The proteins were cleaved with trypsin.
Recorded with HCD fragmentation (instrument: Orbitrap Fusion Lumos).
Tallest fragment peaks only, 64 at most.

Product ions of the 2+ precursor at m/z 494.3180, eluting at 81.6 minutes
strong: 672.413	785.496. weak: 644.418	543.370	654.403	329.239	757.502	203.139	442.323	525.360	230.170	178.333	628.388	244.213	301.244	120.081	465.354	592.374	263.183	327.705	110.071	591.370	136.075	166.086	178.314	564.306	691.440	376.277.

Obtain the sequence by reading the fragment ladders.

The precursor ion (m/z 494.3180, charge 2+) has a neutral mass of 986.621 Da.

b ladder, read from the N-terminal end, beginning with a proton (1.007):
b1 329.239: +328.232 = V with the terminal +229.16
b2 442.323: +113.084 = L/I
b3 543.370: +101.047 = T
b4 672.413: +129.043 = E
b5 785.496: +113.083 = L/I
How far from the last b ion to MH+ minus water? 184.12 = a gap that may be A + L/I (this step gives no order)

These singly charged ions give only part of the sequence: [+229.1629]-VLTEL<184.12>. Any L could be I.

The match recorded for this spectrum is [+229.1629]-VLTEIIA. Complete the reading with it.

184.12 Da is IA, whose residues add up to 184.121.
Total: 986.621 Da calculated, 986.621 Da from the precursor.

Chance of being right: 95%
Peak annotations: y2 203.139, b1 329.239, b2 442.323, b3 543.370, b4 672.413, b5 785.496, b3-18 525.360, b4-18 654.403, a1 301.244, a4 644.418, a5 757.502, intact tag 230.170